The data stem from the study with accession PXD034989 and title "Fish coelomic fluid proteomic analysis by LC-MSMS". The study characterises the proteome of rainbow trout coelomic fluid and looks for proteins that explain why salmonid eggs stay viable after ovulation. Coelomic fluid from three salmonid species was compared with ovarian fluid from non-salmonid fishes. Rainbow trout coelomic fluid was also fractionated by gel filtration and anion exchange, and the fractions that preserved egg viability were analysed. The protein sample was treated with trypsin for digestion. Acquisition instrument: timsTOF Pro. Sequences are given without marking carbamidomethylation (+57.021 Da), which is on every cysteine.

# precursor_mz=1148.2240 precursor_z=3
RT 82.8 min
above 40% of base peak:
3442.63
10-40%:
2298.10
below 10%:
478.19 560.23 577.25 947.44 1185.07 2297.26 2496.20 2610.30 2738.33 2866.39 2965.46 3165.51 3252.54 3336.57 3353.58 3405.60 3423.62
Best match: YNAEVQELQFDATSQSHTIEKPFTITWSTA (prob. 60%)
Interpreted peaks: b4 478.19 | b5-NH3 560.23 | b5 577.25 | b8 947.44 | y22 2496.20 | y24 2738.33 | y25 2866.39 | y26 2965.46 | b27 3165.51 | b28 3252.54 | b29-NH3 3336.57 | b29 3353.58 | parent 3442.63